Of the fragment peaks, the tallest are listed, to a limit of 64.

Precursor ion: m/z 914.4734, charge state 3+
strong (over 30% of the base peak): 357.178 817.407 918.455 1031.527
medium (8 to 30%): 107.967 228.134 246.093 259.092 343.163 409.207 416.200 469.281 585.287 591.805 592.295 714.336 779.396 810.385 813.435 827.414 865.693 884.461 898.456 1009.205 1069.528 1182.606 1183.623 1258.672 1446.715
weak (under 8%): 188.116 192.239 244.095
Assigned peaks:
ion	m/z
b2	228.134
internal NE	244.095
internal MN	246.093
internal EE	259.092
internal NEV	343.163
b3	357.178
y8^2+	409.207
internal IGMN	416.200
b5	585.287
y6	592.295
b6	714.336
b7-17	810.385
y8	817.407
b7	827.414
b8	898.456
y9	918.455
y10	1031.527
b10	1069.528
b11	1182.606
y12	1258.672
y14	1446.715
Call: LNEVEEIAGNIIGMNLITPQTSAEGK, 0.99
PTMs: none; Formula: C117H197N31O42S; Calculated monoisotopic mass: 2740.3953 Da; Explained intensity: 83%; Bonds covered: 14 of 25; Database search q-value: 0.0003; Source protein: Succinate--CoA ligase [ADP-forming] subunit beta (sucC, F0RFX9); Neutral mass: 2740.398 Da; Specificity: one end was not made by the enzyme; Order taken from the database: L1-N2, V4-E5, G9-N10, G13-M14, N15-L16, P19-Q20, T21-K26

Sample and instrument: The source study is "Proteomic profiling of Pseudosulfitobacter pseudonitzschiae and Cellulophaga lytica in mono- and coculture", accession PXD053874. The study covers Cellulophaga lytica and Pseudosulfitobacter pseudonitzschiae. Conditions of this sample: material: cells from agar colonies; medium: RMAR agar (1.2% agar). Digestion was done with trypsin. Tandem mass spectra were obtained on Orbitrap Exploris 480 by means of HCD fragmentation.